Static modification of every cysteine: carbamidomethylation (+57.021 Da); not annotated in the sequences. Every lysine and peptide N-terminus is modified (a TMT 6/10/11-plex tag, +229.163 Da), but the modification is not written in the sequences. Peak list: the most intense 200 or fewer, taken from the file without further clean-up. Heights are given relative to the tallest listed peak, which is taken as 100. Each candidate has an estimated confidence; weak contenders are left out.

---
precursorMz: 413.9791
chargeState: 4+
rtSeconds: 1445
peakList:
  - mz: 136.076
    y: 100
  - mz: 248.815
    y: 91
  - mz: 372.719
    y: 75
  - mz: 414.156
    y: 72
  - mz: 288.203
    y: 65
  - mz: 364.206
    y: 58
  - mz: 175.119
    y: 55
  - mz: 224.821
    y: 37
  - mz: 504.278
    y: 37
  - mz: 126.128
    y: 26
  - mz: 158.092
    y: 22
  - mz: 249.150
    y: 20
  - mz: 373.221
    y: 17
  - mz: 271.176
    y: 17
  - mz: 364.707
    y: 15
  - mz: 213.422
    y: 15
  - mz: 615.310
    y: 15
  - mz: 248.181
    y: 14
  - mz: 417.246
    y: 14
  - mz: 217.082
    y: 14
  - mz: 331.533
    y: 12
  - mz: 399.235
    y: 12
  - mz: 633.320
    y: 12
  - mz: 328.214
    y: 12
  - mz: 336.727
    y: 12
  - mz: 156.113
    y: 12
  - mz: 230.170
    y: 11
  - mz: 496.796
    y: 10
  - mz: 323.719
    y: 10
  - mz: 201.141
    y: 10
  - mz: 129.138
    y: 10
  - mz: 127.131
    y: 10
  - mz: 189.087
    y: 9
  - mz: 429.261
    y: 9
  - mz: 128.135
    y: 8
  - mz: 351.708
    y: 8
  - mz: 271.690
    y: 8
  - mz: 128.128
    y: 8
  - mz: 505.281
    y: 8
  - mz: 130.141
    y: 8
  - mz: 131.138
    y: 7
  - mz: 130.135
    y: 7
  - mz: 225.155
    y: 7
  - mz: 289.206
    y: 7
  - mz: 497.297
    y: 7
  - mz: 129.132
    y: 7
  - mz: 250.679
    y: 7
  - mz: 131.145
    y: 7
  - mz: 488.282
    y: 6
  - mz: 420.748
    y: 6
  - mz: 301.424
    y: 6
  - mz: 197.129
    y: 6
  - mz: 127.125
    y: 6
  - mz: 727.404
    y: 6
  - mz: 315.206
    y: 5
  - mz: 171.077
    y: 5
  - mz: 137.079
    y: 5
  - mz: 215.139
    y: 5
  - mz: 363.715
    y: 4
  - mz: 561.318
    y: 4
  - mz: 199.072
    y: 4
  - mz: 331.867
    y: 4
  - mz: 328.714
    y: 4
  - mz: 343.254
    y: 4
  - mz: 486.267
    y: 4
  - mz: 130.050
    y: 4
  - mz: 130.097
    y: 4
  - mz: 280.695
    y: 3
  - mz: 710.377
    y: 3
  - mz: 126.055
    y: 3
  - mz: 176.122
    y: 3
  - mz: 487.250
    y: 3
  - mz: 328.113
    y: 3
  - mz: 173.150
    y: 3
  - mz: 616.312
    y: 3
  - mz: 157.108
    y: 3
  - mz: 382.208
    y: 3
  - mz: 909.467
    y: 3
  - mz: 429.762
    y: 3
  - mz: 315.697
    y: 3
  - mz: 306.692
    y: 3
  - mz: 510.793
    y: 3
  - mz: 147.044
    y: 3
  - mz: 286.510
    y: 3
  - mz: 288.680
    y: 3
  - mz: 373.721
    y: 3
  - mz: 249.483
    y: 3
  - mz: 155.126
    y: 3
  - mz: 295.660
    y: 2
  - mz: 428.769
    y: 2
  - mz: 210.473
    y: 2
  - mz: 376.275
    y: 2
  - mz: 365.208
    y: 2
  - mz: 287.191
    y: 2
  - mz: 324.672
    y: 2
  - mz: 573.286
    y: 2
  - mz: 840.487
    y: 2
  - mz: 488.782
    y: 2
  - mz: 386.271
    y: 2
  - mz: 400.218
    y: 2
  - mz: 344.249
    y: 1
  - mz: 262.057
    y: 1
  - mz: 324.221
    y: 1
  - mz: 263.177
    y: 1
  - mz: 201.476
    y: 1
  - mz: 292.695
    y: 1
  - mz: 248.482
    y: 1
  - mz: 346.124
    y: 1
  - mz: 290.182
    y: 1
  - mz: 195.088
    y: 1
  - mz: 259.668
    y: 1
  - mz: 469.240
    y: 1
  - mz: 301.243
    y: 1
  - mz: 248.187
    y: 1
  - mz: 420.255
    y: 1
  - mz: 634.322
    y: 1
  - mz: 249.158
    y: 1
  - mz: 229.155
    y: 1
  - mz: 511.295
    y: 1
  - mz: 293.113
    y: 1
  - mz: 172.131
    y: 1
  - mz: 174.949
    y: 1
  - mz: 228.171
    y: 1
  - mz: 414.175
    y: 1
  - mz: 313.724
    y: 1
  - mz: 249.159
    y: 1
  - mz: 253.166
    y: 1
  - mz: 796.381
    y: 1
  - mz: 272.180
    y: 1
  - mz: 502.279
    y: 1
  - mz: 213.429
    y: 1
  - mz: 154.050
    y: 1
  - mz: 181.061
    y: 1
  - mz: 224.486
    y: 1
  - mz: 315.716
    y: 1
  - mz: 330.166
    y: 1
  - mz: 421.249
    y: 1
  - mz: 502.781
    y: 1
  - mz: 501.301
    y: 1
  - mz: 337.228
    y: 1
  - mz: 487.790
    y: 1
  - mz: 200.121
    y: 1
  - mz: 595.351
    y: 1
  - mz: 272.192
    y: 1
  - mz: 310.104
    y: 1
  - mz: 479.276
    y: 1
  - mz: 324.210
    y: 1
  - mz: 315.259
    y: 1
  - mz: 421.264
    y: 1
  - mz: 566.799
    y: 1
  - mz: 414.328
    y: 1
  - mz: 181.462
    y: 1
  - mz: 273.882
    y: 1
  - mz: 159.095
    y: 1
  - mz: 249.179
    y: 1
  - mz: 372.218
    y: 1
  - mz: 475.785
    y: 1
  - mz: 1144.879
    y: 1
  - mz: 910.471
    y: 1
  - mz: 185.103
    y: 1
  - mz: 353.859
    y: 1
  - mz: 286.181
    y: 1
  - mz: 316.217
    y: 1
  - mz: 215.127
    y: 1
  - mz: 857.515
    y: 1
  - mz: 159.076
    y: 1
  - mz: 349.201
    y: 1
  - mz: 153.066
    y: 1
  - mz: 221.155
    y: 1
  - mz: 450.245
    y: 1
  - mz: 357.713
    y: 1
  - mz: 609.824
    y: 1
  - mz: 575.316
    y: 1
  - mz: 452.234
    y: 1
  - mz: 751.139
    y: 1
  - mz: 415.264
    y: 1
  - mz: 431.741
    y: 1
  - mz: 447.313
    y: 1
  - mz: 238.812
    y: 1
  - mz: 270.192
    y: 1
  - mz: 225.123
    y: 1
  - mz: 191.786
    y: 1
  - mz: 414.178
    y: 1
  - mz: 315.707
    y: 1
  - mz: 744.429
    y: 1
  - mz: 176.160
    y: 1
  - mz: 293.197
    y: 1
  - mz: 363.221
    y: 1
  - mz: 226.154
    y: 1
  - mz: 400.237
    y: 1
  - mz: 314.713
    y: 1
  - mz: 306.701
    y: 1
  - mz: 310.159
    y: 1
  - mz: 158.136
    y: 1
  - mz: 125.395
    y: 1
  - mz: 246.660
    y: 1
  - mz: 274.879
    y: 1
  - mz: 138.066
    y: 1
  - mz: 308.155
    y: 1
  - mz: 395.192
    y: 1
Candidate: RRSDLYESELR (confidence 0.99)
Chemical formula: C67[13C]4H118N21[15N]O23
Monoisotopic mass: 1651.8845 Da
Mass error: +1.7 ppm
Matched intensity: 69%
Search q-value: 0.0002
Taxon: Mus musculus
Observed mass: 1651.887 Da
Order taken from the database: none
Annotated peaks: 175.12: y1, 288.20: y2, 417.25: y3, 504.28: y4, 633.32: y5, 796.38: y6, 909.47: y7, 386.27: b1, 271.69: b2++, 181.46: b2+++, 315.21: b3++, 210.47: b3+++, 744.43: b4, 372.72: b4++, 248.82: b4+++, 857.52: b5, 429.26: b5++, 286.51: b5+++, 510.79: b6++, 575.32: b7++, 157.11: y1-H2O, 158.09: y1-NH3, 270.19: y2-H2O, 271.18: y2-NH3, 399.24: y3-H2O, 400.22: y3-NH3, 200.12: y3-H2O++, 486.27: y4-H2O, 487.25: y4-NH3, 615.31: y5-H2O, 308.16: y5-H2O++, 263.18: b2-NH3++, 306.69: b3-NH3++, 727.40: b4-NH3, 363.72: b4-H2O++, 364.21: b4-NH3++, 840.49: b5-NH3, 420.26: b5-H2O++, 420.75: b5-NH3++, 502.28: b6-NH3++, 566.80: b7-NH3++, 609.82: b8-H2O++, 189.09: internal ES-CO, 199.07: internal ES-H2O, 217.08: internal ES, 293.11: internal YE, 328.11: internal ESE-H2O, 330.17: internal SEL, 346.12: internal ESE, 136.08: Imm-Y, 230.17: tag ion, 126.13: tag reporter, 127.13: tag reporter, 127.13: tag reporter, 128.13: tag reporter, 128.14: tag reporter, 129.13: tag reporter, 129.14: tag reporter, 130.14: tag reporter, 130.14: tag reporter, 131.14: tag reporter, 131.15: tag reporter, 137.08: Imm-Y isotope, 159.10: y1-NH3 isotope, 176.12: y1 isotope, 249.15: b4+++ isotope, 272.18: y2-NH3 isotope, 272.19: b2++ isotope, 289.21: y2 isotope, 315.71: b3++ isotope, 364.71: b4-NH3++ isotope, 365.21: b4-NH3++ 2nd isotope, 373.22: b4++ isotope, 373.72: b4++ 2nd isotope, 400.24: y3-H2O isotope, 421.25: b5-NH3++ isotope, 429.76: b5++ isotope, 502.78: b6-NH3++ isotope, 505.28: y4 isotope, 511.30: b6++ isotope, 616.31: y5-H2O isotope, 634.32: y5 isotope, 910.47: y7 isotope

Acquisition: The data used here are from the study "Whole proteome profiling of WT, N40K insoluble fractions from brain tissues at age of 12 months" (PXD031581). Sample: Mus musculus. The sample: run type: fraction series; material: hippocampus; time: 12 months of age; extract: RIPA-insoluble fraction (8 M urea, 2% SDS); tmt mix: wild type and N40K transgenic; fraction: 25. The peptides result from digestion with trypsin. The instrument in this experiment was Q Exactive HF; ions were fragmented by HCD.